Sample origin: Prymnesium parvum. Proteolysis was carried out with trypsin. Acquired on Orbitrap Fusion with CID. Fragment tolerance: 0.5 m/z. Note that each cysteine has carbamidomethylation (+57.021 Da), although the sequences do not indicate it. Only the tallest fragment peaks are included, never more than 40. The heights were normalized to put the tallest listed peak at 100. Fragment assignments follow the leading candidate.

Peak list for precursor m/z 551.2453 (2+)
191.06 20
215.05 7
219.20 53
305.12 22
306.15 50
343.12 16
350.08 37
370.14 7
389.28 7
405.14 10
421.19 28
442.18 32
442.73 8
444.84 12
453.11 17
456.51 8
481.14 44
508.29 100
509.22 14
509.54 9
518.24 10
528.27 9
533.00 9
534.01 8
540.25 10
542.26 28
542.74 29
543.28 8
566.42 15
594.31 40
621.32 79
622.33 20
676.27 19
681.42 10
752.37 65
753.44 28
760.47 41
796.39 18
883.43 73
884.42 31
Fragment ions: 306.15 -> y2 +MR, 421.19 -> y3 +D, 508.29 -> y4 +S, 621.32 -> y5 +L, 752.37 -> y6 +M, 883.43 -> y7 +M, 442.18 -> y7++, 219.20 -> b2 +FA, 350.08 -> b3 +M, 481.14 -> b4 +M, 594.31 -> b5 +L, 681.42 -> b6 +S, 796.39 -> b7 +D, 191.06 -> a2, 542.26 -> parent-H2O++, 509.22 -> y4 isotope, 622.33 -> y5 isotope, 753.44 -> y6 isotope, 884.42 -> y7 isotope
Call: FAMMLSDMR - secure
Theoretical neutral mass: 1100.4817 Da; Mass error: -5.1 ppm; Explained intensity: 73%; Backbone bonds with an ion: 6 of 8; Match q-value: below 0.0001; Taxon: Prymnesium parvum; Neutral mass: 1100.476 Da